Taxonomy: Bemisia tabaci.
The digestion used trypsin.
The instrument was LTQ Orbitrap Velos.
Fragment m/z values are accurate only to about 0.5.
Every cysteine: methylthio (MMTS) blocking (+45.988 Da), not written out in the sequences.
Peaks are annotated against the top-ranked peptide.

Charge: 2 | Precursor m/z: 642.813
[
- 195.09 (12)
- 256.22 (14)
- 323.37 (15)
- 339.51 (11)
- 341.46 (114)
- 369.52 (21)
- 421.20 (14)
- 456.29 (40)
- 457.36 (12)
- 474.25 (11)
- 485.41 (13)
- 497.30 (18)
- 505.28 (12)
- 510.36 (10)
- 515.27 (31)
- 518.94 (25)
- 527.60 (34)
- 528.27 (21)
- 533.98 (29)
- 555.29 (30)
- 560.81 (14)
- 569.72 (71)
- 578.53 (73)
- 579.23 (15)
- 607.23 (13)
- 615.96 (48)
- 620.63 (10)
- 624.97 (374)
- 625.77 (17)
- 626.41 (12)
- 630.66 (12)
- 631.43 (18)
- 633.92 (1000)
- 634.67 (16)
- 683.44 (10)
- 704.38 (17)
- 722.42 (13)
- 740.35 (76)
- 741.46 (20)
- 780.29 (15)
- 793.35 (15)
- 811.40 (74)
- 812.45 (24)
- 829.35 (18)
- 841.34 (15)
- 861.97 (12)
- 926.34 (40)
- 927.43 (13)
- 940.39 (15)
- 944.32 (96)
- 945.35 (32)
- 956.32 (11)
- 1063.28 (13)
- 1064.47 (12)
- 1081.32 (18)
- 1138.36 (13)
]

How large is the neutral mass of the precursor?
1283.611 Da [(m/z − 1.00728) × 2].

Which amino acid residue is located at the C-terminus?
Lysine, i.e. K.

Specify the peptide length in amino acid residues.
A total of 12 residues.

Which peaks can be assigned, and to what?
633.92 = precursor-H2O++, 341.46 = y3, 944.32 = b9, 740.35 = y7, 578.53 = y11++, 926.34 = b9-H2O, 527.60 = y10++, 945.35 = b9 isotope, 555.29 = y5, 518.94 = y10-H2O++, 528.27 = b5-NH3, 741.46 = y7 isotope

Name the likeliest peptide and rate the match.
ETNEAGKVDHGK 0.99

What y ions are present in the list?
y3, y5, y7, y10 and y11.

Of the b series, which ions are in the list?
b9.

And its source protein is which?
Uncharacterized protein (BEMITA_LOCUS13381, A0A9P0AMR4), residues 70 to 81.